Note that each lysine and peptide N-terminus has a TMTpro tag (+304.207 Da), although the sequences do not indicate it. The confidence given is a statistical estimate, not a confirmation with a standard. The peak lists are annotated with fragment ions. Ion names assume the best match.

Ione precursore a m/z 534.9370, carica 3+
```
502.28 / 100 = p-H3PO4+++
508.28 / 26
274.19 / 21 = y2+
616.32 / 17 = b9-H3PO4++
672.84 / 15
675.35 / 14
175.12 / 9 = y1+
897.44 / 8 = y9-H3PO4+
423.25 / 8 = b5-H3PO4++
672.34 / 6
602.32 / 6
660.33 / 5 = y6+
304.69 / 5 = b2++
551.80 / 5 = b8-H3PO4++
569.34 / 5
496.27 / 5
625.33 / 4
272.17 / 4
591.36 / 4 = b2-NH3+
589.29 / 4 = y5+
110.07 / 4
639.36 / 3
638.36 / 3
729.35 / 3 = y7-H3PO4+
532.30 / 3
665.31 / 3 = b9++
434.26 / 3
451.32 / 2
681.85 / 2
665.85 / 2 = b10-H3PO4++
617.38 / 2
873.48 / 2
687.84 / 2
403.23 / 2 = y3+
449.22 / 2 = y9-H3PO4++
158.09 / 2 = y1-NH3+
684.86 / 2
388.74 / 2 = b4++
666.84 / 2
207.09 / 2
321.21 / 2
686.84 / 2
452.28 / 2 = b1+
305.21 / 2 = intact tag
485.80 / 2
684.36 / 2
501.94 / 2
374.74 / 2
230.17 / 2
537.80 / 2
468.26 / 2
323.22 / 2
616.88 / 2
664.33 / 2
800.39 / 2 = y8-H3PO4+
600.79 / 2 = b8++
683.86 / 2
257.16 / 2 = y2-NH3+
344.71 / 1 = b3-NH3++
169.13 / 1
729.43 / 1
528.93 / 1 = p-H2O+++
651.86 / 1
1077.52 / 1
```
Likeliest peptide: FRPAS[Phospho]AGEEVR
Match probability: 0.99
Calculated monoisotopic mass: 1601.7888 Da
Stretches of unproven order: P3-A4, G7-E8

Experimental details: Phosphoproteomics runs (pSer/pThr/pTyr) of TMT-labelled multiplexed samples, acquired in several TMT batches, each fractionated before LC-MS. Recorded for this sample: fraction: 1. Protein cleavage by trypsin. How were the ions fragmented? By HCD.